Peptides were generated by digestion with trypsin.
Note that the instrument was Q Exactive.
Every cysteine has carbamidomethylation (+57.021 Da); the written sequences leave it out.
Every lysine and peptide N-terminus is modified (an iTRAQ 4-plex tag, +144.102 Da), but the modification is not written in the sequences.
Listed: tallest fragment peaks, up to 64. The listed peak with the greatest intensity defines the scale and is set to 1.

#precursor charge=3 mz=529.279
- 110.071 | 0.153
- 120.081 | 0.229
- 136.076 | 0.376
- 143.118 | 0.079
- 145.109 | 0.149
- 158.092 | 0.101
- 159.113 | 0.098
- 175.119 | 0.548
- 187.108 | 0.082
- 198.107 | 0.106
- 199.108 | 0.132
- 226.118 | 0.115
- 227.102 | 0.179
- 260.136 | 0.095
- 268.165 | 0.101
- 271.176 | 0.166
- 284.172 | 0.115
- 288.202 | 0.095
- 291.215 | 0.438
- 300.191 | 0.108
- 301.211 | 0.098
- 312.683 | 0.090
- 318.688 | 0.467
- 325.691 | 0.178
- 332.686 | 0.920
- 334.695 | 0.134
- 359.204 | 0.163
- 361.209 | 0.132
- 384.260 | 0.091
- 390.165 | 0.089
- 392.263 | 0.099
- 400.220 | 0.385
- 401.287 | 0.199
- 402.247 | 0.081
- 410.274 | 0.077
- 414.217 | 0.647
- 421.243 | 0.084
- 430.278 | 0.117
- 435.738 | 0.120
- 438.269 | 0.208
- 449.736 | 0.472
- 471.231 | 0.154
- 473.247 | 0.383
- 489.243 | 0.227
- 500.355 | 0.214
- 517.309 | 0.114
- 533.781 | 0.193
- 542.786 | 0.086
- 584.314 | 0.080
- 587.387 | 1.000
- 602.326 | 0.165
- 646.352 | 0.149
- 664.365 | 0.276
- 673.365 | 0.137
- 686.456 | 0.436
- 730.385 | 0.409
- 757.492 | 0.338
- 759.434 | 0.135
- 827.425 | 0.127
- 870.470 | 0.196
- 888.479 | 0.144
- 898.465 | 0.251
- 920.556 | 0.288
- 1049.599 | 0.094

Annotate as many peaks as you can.
whole tag (145.109), y1-NH3 (158.092), y1 (175.119), b1 (260.136), y2-NH3 (271.176), y2 (288.202), b2 (359.204), y7-H2O++ (435.738), b3 (473.247), y4 (517.309), y5 (646.352), y6 (759.434), y7-H2O (870.470), y7 (888.479)

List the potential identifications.
  DVNPQELEQTIR [almost certain]

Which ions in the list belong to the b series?
b1, b2 and b3.

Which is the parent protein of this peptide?
Dynein axonemal intermediate chain 2 (Dnai2, A2AC93), residues 84 to 95.

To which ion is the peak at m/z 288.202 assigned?
At m/z 288.202: y2, corresponding to the last 2 residues (IR), charge 1+.